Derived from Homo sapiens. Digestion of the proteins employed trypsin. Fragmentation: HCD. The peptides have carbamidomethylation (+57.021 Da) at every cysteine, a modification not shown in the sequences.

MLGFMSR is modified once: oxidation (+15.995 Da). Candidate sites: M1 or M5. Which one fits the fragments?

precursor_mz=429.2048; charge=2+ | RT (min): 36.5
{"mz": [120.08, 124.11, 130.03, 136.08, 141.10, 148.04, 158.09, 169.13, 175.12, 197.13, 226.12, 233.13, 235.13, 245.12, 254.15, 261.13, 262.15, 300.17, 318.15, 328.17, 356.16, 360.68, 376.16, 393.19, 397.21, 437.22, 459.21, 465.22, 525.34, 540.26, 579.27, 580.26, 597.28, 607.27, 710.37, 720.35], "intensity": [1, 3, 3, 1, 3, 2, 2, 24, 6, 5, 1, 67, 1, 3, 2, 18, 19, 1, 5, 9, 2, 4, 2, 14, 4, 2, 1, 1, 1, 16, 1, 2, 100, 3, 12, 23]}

Site = M1; peptide = M[Oxidation]LGFMSR. The signal assigned to b2 at 261.13, y4 at 540.26 and y5 at 597.28 is compatible with M1 and not with M5.

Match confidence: high
Peaks accounted for: 597.28: y5, 233.13: a2, 262.15: y2, 261.13: b2, 540.26: y4, 393.19: y3, 710.37: y6, 175.12: y1, 197.13: b2-CH4SO, 318.15: b3, 397.21: p-CH4SO++, 245.12: y2-NH3, 580.26: y5-NH3, 437.22: a4, 158.09: y1-NH3, 376.16: y3-NH3, 254.15: b3-CH4SO, 120.08: F immonium, 465.22: b4, 579.27: y5-H2O